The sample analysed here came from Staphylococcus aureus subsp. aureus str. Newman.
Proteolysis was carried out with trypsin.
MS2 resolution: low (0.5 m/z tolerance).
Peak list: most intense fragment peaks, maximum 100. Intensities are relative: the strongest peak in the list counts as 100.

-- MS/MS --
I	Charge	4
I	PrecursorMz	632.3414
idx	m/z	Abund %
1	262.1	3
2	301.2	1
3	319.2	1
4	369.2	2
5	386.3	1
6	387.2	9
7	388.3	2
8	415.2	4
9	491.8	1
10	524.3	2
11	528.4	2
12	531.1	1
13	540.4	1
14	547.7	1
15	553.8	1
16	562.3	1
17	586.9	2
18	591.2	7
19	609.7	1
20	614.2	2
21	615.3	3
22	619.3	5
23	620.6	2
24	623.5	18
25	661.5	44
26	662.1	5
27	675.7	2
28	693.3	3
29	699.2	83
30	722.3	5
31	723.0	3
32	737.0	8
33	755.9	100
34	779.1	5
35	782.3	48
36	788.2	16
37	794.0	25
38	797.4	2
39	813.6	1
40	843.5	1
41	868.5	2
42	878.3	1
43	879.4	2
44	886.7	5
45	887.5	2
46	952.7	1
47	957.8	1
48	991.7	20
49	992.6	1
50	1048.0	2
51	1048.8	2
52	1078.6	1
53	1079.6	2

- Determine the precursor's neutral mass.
  Using (m/z − 1.00728) × 4, the mass is 2525.336 Da.

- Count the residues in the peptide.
  23 amino acid residues.

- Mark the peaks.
  722.3 y13^2+, 779.1 y14^2+ +L, 886.7 y16^2+ +SQ, 991.7 y18^2+ +PI, 661.5 y18^3+, 699.2 y19^3+ +I, 737.0 y20^3+ +I, 755.9 y21^3+ +G, 794.0 y22^3+ +N, 262.1 b2 +FN, 619.3 y11-H2O^2+, 415.2 b4-NH3, 788.2 y22-H2O^3+ or y22-NH3^3+

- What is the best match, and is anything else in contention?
  FNGIIPISQLSTHHIDSPSEVVK(+8)
How sure: 0.99

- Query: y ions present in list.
  y13, y14, y16, y18, y19, y20, y21 and y22.

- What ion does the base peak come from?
  The signal at m/z 755.9 corresponds to y21^3+, namely the last 21 residues (GIIPISQLSTHHIDSPSEVVK), charge 3+.